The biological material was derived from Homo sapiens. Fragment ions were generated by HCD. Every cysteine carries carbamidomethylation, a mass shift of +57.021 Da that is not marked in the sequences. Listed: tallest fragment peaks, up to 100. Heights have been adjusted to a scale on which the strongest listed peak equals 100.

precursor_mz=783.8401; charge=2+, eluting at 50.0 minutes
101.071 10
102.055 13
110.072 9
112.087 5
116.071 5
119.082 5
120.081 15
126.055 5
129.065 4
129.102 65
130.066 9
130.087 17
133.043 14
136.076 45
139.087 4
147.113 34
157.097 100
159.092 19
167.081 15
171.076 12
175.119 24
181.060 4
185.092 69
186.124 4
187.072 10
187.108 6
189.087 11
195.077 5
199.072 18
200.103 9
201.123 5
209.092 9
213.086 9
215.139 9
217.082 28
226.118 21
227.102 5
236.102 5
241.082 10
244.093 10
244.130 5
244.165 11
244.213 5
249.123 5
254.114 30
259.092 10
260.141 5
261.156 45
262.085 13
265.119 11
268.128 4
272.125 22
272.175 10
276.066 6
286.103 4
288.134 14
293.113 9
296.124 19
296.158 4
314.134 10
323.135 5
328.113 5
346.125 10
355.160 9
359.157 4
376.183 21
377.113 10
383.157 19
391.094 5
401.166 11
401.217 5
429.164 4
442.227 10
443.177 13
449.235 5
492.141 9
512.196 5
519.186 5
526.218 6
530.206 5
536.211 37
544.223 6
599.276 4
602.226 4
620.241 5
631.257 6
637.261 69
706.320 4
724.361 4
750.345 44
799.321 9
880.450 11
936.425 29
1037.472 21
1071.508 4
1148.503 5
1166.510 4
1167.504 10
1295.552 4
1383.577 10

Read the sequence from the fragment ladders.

The precursor, m/z 783.8401 with charge state 2+, has neutral mass 1565.666 Da.

y series read C-terminus first; origin at water plus a proton (19.018):
y1 147.113: +128.095 = K
y2 261.156: +114.043 = N
y3 376.183: +115.027 = D
y4 536.211: +160.028 = C(+57.02)
y5 637.261: +101.050 = T
y6 750.345: +113.084 = L/I
y7 936.425: +186.080 = W
y8 1037.472: +101.047 = T
y9 1166.510: +129.038 = E
y10 1295.552: +129.042 = E
Interval from the last y ion to the full peptide (MH+): 271.12 = perhaps D + R (order unknown)

b ladder as read from the N-terminus, with a proton (1.007) as the base:
b2 185.092: +184.085 = perhaps P + S (order unknown)
b3 272.125: +87.033 = S
b4 401.166: +129.041 = E
b5 530.206: +129.040 = E
b6 631.257: +101.051 = T

These singly charged ions give only part of the sequence: <gap 184.085>SEETWLTCDNK. L is written for L/I.

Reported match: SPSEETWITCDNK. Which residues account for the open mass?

SP accounts for the 184.085 gap (calc. 184.085).
Its calculated mass is 1565.667 Da, and the precursor gives 1565.666.

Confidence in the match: 99%
What each peak is:
* 147.11 = y1
* 261.16 = y2
* 376.18 = y3
* 536.21 = y4
* 637.26 = y5
* 750.35 = y6
* 936.43 = y7
* 1037.47 = y8
* 1166.51 = y9
* 1295.55 = y10
* 185.09 = b2
* 272.13 = b3
* 401.17 = b4
* 530.21 = b5
* 631.26 = b6
* 129.10 = y1-H2O
* 130.09 = y1-NH3
* 359.16 = y3-NH3
* 519.19 = y4-NH3
* 620.24 = y5-NH3
* 1148.50 = y9-H2O
* 167.08 = b2-H2O
* 254.11 = b3-H2O
* 383.16 = b4-H2O
* 512.20 = b5-H2O
* 799.32 = b7-H2O
* 157.10 = a2
* 244.13 = a3
* 189.09 = int SE-CO
* 199.07 = int SE-H2O
* 215.14 = int IT
* 217.08 = int SE
* 241.08 = int EE-H2O
* 259.09 = int EE
* 260.14 = int TW-CO
* 262.09 = int TC
* 276.07 = int CD
* 288.13 = int TW
* 296.12 = int PSE-H2O
* 314.13 = int PSE
* 328.11 = int SEE-H2O
* 346.13 = int SEE
* 377.11 = int TCD
* 401.22 = int TWI
* 443.18 = int PSEE
* 544.22 = int PSEET
* 102.06 = imm E
* 133.04 = imm C(cam)
* 159.09 = imm W